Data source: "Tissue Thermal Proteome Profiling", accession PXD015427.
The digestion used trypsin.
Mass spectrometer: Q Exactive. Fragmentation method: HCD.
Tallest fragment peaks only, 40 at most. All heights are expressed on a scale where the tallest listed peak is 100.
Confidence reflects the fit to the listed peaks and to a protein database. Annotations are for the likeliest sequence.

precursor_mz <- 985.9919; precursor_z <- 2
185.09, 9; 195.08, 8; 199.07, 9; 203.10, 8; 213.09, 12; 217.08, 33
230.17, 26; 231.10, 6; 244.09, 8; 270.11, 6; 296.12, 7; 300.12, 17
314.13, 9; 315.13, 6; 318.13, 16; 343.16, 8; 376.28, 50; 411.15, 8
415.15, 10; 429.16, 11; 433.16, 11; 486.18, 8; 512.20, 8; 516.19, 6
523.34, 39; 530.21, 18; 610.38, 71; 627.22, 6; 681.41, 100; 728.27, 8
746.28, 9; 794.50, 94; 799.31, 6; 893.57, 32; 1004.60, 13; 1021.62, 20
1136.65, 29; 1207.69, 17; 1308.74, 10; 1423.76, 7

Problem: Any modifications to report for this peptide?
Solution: Yep: a TMT 6/10/11-plex tag on K16.

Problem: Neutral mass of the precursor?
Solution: The calculation (m/z − 1.00728) × 2 returns 1969.969 Da.

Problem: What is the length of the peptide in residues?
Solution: 16 residues long.

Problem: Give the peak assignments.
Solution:
y1 +K(+229.16): 376.28
y2 +F: 523.34
y3 +S: 610.38
y4 +A: 681.41
y5 +I: 794.50
y6 +V: 893.57
y7 +Q: 1021.62
y8 +D: 1136.65
y9 +A: 1207.69
y10 +T: 1308.74
y11 +D: 1423.76
b2 +ET: 231.10
y7-NH3: 1004.60
b2-H2O: 213.09
b3-H2O: 314.13
b4-H2O: 429.16
b5-H2O: 530.21
b7-H2O: 746.28
a2: 203.10
int(TD-H2O): 199.07
int(TD): 217.08
int(DQ): 244.09
int(TTD-H2O): 300.12
int(ADQ): 315.13
int(TTD): 318.13
int(DQV): 343.16
int(TDTD): 433.16
tag ion: 230.17

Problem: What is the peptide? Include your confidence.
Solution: ETTDTDTADQVIASFK(+229.16)
Confidence in the match: 0.99

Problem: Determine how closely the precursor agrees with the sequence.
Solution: The calculated m/z equals 985.9914; accordingly, the error equals +0.5 ppm.

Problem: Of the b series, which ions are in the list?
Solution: b2.

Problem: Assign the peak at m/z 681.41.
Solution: m/z 681.41 is due to y4, that is, the last 4 residues (ASFK), charge 1+.